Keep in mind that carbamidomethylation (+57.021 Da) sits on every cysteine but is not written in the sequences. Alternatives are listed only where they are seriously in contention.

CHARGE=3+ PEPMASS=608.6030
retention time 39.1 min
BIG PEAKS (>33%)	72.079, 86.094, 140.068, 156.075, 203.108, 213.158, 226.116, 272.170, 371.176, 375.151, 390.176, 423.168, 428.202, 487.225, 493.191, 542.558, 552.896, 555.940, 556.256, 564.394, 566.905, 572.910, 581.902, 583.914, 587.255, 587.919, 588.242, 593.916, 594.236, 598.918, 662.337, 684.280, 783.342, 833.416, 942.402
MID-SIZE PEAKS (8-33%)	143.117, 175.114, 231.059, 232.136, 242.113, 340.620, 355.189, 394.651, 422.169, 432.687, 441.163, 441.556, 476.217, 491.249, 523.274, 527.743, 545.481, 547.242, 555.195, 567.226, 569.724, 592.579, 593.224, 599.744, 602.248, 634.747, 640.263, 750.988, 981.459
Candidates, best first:
* SHGVDTEGVVWDDDHR (confidence 60%)
Precursor neutral mass: 1822.787 Da
Ion assignments:
72.079	imm V
422.169	y6++
783.342	b8
942.402	y7
981.459	b10

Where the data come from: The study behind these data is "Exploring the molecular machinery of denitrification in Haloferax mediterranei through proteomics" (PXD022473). Species: Haloferax mediterranei ATCC 33500. The sample: strain: R-4 (ATCC 33500); material: membrane fraction (detergent micelles); genotype: wild type; treatment: anaerobic with 50 mM nitrate (denitrifying); time: 6 days anaerobic incubation; medium: 20% salt water with 0.5% yeast extract; extract: Triton X-100 solubilised membrane proteins; method: reversed-phase peptide LC, positive ESI QTOF, Auto MS/MS. Digestion protease: trypsin. Fragmentation method: CID.